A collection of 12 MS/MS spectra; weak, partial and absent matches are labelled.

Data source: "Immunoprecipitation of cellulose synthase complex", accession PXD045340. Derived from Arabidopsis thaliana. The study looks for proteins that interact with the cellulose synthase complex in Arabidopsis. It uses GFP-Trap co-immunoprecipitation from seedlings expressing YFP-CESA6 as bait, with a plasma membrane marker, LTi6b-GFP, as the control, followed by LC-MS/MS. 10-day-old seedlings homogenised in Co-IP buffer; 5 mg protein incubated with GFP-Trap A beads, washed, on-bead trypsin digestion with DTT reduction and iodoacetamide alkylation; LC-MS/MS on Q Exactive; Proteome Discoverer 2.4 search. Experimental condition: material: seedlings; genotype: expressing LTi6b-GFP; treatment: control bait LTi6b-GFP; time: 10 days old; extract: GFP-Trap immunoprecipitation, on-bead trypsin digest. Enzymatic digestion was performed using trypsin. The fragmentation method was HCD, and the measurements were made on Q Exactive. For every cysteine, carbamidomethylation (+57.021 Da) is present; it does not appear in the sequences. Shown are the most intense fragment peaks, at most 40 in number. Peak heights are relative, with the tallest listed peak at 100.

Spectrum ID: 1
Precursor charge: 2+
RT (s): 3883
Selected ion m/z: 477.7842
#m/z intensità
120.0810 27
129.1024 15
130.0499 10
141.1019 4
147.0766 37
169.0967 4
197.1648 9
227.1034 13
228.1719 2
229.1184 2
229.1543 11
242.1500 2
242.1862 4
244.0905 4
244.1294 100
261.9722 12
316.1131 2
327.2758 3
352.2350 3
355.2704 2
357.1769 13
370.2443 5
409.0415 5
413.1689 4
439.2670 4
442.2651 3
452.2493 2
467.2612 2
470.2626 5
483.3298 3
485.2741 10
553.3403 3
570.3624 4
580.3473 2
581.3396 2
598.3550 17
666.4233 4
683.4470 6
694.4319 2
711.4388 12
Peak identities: {"147.0766": "y1", "244.1294": "y2", "242.1862": "b2", "370.2443": "b3", "485.2741": "b4", "598.3550": "b5", "711.4388": "b6", "130.0499": "y1-NH3", "227.1034": "y2-NH3", "352.2350": "b3-H2O", "467.2612": "b4-H2O", "580.3473": "b5-H2O", "570.3624": "a5", "683.4470": "a6", "229.1184": "internal-DI", "242.1500": "internal-LQ", "244.0905": "internal-QD", "357.1769": "internal-LQD", "470.2626": "internal-LQDI"}
Proposed sequence: KLQDILPQ
Posterior probability: 99%
Could also be: none found
Chemical formula: C43H75N11O13; Cleavages seen: 6 of 7; Measured neutral mass: 953.554 Da; Stretches of unproven order: K1-L2

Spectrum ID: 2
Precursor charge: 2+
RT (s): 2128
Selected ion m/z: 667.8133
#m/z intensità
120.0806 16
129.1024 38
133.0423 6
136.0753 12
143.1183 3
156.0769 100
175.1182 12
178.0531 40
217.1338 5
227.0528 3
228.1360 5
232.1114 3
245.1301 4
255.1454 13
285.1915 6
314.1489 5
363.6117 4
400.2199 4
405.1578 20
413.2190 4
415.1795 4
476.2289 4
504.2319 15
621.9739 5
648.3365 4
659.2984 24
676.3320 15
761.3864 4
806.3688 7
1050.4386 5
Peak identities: {"156.0769": "y1", "255.1454": "y2", "415.1795": "y3", "659.2984": "y5", "806.3688": "y6", "1050.4386": "y8", "285.1915": "b3", "400.2199": "b4", "676.3320": "b6", "648.3365": "a6", "217.1338": "internal-FP-CO", "245.1301": "internal-FP", "405.1578": "internal-PFC", "504.2319": "internal-PFCV", "120.0806": "immonium F", "133.0423": "immonium C(cam)"}
Proposed sequence: KGVDEFPFCVH
Posterior probability: 99%
Could also be: none found
Chemical formula: C61H87N15O17S; Cleavages seen: 7 of 10; Measured neutral mass: 1333.612 Da; Stretches of unproven order: K1-V3, P7-F8

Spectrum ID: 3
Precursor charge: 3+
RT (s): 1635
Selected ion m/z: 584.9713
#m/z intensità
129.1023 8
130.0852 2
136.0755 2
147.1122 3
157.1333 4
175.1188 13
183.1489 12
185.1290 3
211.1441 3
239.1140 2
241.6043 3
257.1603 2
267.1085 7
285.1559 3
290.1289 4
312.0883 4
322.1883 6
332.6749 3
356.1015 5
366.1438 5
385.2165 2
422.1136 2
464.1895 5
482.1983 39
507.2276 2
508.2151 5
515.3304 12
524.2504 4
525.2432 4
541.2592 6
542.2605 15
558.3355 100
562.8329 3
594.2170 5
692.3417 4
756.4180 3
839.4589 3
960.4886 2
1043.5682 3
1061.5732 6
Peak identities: {"1061.5732": "y10", "267.1085": "b2", "482.1983": "b4", "241.6043": "b4++", "290.1289": "b5++", "692.3417": "b6", "1043.5682": "y10-H2O", "464.1895": "b4-H2O", "239.1140": "a2"}
Proposed sequence: HESQPIPLLTHGHTVS
Posterior probability: 60%
Could also be: none found
Measured neutral mass: 1751.892 Da

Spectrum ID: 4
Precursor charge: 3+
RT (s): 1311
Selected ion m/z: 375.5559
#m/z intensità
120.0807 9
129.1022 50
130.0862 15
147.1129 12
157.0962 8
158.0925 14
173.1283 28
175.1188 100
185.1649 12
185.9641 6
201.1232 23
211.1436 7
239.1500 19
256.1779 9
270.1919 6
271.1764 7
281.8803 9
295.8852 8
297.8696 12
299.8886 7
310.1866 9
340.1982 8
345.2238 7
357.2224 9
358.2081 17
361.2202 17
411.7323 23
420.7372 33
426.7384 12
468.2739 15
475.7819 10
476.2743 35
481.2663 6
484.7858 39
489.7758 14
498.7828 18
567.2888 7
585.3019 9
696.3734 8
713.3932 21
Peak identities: {"147.1129": "y1", "713.3932": "y6", "484.7858": "y8++", "157.0962": "b1", "489.7758": "b8++", "130.0862": "y1-NH3", "696.3734": "y6-NH3", "426.7384": "y7-NH3++", "475.7819": "y8-H2O++", "476.2743": "y8-NH3++", "481.2663": "b8-NH3++", "129.1022": "a1", "567.2888": "internal-PTRPD"}
Proposed sequence: [Carbamyl]-LVRPTRPDK
Posterior probability: 40%
Could also be: none found
Measured neutral mass: 1123.646 Da

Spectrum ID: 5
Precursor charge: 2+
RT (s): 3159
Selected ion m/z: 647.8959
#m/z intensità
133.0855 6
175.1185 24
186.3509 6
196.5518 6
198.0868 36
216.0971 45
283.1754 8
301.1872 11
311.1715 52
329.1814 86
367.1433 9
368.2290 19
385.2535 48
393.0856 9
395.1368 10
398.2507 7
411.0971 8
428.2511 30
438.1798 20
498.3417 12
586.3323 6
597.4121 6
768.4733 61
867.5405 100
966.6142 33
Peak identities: {"175.1185": "y1", "385.2535": "y3", "498.3417": "y4", "597.4121": "y5", "768.4733": "y7", "867.5405": "y8", "966.6142": "y9", "216.0971": "b2", "329.1814": "b3", "428.2511": "b4", "368.2290": "y3-NH3", "198.0868": "b2-H2O", "311.1715": "b3-H2O", "301.1872": "a3"}
Proposed sequence: [Carbamyl]-ATLVVGNVLPLR
Posterior probability: 90%
Could also be: none found
Chemical formula: C58H103N17O16; Cleavages seen: 8 of 11; Measured neutral mass: 1293.777 Da; Stretches of unproven order: A1-T2, G6-N7, P10-L11

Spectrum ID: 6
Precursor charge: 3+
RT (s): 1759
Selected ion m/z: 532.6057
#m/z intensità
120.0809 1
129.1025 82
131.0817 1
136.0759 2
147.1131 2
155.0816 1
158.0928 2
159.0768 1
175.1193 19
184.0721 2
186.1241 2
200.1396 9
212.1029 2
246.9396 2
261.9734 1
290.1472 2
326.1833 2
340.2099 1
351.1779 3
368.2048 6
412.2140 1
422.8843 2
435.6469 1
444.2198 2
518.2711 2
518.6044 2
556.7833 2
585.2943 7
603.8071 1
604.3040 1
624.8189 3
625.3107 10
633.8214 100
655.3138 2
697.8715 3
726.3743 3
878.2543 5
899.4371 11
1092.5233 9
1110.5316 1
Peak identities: {"175.1193": "y1", "290.1472": "y2", "444.2198": "y4", "655.3138": "y7", "899.4371": "y9", "556.7833": "y11++", "585.2943": "y12++", "633.8214": "y13++", "422.8843": "y13+++", "697.8715": "y14++", "158.0928": "y1-NH3", "624.8189": "y13-H2O++", "625.3107": "y13-NH3++", "184.0721": "b2-H2O", "155.0816": "internal-PG", "200.1396": "internal-AK", "212.1029": "internal-PGG", "368.2048": "internal-PGGR", "120.0809": "immonium F"}
Proposed sequence: [Carbamyl]-SAKPGGRPFGGPPGDR
Posterior probability: 85%
Could also be: none found
Chemical formula: C68H106N24O21; Cleavages seen: 9 of 15; Measured neutral mass: 1594.795 Da; Stretches of unproven order: S1-A2, G6-R7, P8-F9, G10-P12, P13-G14

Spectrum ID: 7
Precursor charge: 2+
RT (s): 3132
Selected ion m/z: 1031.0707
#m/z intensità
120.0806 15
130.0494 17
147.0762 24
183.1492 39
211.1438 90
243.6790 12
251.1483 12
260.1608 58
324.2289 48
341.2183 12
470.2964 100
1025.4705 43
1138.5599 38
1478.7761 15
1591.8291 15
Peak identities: {"147.0762": "y1", "260.1608": "y2", "470.2964": "y4", "251.1483": "b2", "1025.4705": "b10", "1138.5599": "b11", "1478.7761": "b14", "1591.8291": "b15", "130.0494": "y1-NH3", "183.1492": "internal-LP-CO", "211.1438": "internal-LP", "324.2289": "internal-LLP", "341.2183": "internal-ILN"}
Proposed sequence: IHSENTGNTAILNLLPLLQ
Posterior probability: 90%
Could also be: none found
Chemical formula: C91H153N25O29; Cleavages seen: 7 of 18; Measured neutral mass: 2060.127 Da; Stretches of unproven order: I1-H2, S3-A10, L12-L14, P16-L17

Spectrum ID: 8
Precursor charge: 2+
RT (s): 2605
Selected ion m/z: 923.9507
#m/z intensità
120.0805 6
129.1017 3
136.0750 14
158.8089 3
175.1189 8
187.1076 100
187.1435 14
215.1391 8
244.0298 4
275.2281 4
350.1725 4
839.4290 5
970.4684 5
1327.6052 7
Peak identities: {"187.1076": "y2", "350.1725": "y3", "215.1391": "b2", "839.4290": "b8", "970.4684": "b9", "1327.6052": "b12", "187.1435": "a2", "136.0750": "immonium Y"}
Proposed sequence: TLTSVHEAMLEDVAYPA
Posterior probability: 90%
Could also be: none found
Chemical formula: C81H127N19O28S; Cleavages seen: 6 of 16; Protein: Small ribosomal subunit protein eS7y (RPS7B, Q9M885); Measured neutral mass: 1845.887 Da; Stretches of unproven order: T1-L2, T3-A8, L10-D12, V13-A14, P16-A17

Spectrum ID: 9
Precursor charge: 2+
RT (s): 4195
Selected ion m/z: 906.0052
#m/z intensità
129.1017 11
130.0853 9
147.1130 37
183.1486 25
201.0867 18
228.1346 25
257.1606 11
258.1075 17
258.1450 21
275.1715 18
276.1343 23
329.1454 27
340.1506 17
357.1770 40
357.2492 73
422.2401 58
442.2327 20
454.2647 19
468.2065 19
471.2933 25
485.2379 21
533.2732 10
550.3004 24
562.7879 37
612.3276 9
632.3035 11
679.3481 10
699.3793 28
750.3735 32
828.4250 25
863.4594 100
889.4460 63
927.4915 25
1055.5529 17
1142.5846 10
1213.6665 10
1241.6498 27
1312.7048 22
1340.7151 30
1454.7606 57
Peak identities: {"147.1130": "y1", "357.2492": "y3", "471.2933": "y4", "699.3793": "b6", "828.4250": "b7", "927.4915": "b8", "1055.5529": "b9", "1142.5846": "b10", "1241.6498": "b11", "1340.7151": "b12", "1454.7606": "b13", "129.1017": "y1-H2O", "130.0853": "y1-NH3", "454.2647": "y4-NH3", "562.7879": "b10-H2O++", "612.3276": "b11-H2O++", "357.1770": "internal-EVQ"}
Proposed sequence: RIINSDEVQSVVNPIK
Posterior probability: 99%
Could also be: none found
Chemical formula: C78H135N23O26; Cleavages seen: 9 of 15; Measured neutral mass: 1809.996 Da; Stretches of unproven order: R1-D6, P14-I15

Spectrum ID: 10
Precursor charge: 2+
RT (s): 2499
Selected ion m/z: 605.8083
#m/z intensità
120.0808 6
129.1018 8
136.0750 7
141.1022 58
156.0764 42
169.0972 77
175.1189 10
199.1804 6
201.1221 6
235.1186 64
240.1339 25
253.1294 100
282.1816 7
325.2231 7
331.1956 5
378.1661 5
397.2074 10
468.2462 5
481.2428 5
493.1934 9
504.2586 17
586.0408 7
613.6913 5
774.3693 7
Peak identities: {"156.0764": "y1", "253.1294": "y2", "481.2428": "y4", "169.0972": "b2", "240.1339": "b3", "468.2462": "b5", "235.1186": "y2-H2O", "141.1022": "a2", "282.1816": "internal-PAL", "378.1661": "internal-DYV", "397.2074": "internal-PALD", "493.1934": "internal-DYVD", "136.0750": "immonium Y"}
Proposed sequence: APALDYVDIPH
Posterior probability: 99%
Could also be: none found
Chemical formula: C56H83N13O17; Cleavages seen: 6 of 10; Measured neutral mass: 1209.602 Da; Stretches of unproven order: A1-P2, L4-D5, Y6-V7, D8-I9

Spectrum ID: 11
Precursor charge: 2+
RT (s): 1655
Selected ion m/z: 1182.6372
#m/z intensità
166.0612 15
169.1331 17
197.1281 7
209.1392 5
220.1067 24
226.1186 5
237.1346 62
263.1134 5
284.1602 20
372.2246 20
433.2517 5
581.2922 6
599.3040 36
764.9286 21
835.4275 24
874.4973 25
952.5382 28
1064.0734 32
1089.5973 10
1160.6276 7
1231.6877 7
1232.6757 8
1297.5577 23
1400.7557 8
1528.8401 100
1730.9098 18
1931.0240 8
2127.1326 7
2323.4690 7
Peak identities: {"372.2246": "y3", "952.5382": "y8", "1089.5973": "y9", "1160.6276": "y10", "1231.6877": "y11", "1528.8401": "y14", "764.9286": "y14++", "1730.9098": "y16", "1931.0240": "y18", "2127.1326": "y20", "1064.0734": "y20++", "237.1346": "b2", "433.2517": "b4", "835.4275": "b8", "209.1392": "a2", "169.1331": "internal-PV-CO", "197.1281": "internal-PV", "226.1186": "internal-PQ", "284.1602": "internal-PVS", "599.3040": "internal-PVSLSD"}
Proposed sequence: VHPVSLSDPTVAAHPRPMVPQK with an M+1 precursor
Posterior probability: 90%
Could also be: none found
Chemical formula: C105H171N31O29S; Cleavages seen: 9 of 21; Measured neutral mass: 2363.260 Da (M+1 peak); Stretches of unproven order: V1-H2, P3-V4, S5-L6, S7-D8, P9-V11, P15-V19, P20-K22

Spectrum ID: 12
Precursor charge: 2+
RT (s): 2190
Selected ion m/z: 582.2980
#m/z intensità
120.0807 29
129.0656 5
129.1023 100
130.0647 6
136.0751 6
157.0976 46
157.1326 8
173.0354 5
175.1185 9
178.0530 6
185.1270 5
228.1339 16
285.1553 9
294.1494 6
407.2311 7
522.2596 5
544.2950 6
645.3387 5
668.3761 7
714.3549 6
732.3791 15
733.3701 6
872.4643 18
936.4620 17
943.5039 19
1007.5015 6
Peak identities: {"294.1494": "y2", "407.2311": "y3", "544.2950": "y4", "645.3387": "y5", "732.3791": "y6", "936.4620": "y8", "1007.5015": "y9", "157.0976": "b1", "228.1339": "b2", "285.1553": "b3", "668.3761": "y6-CH4SO", "714.3549": "y6-H2O", "872.4643": "y8-CH4SO", "943.5039": "y9-CH4SO", "129.1023": "a1", "129.0656": "internal-AG", "120.0807": "immonium F"}
Proposed sequence: [Carbamyl]-IAGFSTHLM[Oxidation]K
Posterior probability: 90%
Could also be: none found
Chemical formula: C51H82N14O15S; Cleavages seen: 8 of 9; Measured neutral mass: 1162.581 Da; Stretches of unproven order: M9-K10